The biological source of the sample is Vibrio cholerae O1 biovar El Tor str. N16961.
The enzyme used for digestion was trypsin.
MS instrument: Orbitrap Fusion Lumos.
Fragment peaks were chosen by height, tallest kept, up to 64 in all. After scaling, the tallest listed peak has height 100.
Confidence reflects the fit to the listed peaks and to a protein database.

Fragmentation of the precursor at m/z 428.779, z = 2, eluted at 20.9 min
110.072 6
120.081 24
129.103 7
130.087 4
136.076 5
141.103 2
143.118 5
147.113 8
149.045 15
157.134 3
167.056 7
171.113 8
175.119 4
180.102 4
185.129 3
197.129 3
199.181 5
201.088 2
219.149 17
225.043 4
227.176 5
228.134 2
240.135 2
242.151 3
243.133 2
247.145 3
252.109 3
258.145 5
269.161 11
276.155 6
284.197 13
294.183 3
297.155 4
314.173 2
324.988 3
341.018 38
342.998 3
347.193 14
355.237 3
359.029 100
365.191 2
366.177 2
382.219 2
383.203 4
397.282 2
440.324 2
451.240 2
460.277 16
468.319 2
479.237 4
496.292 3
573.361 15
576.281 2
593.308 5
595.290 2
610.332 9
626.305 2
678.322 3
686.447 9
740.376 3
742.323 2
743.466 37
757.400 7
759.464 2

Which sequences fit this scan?
1. LGLLLAEK (prob. 99%)

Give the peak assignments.
- 147.113: y1
- 276.155: y2
- 347.193: y3
- 460.277: y4
- 573.361: y5
- 686.447: y6
- 743.466: y7
- 171.113: b2
- 284.197: b3
- 397.282: b4
- 129.103: y1-H2O
- 130.087: y1-NH3
- 258.145: y2-H2O
- 143.118: a2
- 314.173: int(LAE)